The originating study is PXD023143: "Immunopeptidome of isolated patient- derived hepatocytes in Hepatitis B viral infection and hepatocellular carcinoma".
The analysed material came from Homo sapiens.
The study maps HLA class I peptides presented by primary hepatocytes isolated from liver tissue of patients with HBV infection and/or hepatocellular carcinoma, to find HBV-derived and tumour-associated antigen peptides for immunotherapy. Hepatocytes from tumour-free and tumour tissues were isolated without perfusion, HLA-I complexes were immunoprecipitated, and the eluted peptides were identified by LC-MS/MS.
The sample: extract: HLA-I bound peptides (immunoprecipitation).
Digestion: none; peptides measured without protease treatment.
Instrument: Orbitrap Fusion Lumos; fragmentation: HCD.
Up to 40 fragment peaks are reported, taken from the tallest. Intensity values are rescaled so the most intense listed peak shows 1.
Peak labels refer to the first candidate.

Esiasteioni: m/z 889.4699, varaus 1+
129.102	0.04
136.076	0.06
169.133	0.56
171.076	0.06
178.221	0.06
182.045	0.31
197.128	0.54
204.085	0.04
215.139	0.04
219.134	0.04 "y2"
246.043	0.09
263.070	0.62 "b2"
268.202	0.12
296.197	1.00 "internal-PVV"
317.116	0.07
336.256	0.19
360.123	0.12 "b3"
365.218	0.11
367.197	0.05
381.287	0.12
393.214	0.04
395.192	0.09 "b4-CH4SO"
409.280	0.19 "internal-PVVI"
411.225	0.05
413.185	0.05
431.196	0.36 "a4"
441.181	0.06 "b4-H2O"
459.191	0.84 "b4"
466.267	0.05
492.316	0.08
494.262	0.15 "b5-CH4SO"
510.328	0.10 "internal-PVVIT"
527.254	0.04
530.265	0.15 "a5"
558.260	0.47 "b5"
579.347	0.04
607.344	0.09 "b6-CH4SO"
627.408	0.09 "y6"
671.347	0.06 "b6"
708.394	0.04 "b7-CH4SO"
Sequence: DM(ox)PVVITV - secure
Modifications: oxidation on M2
Theoretical neutral mass: 888.4627 Da
Species: Homo sapiens
Measured neutral mass: 888.463 Da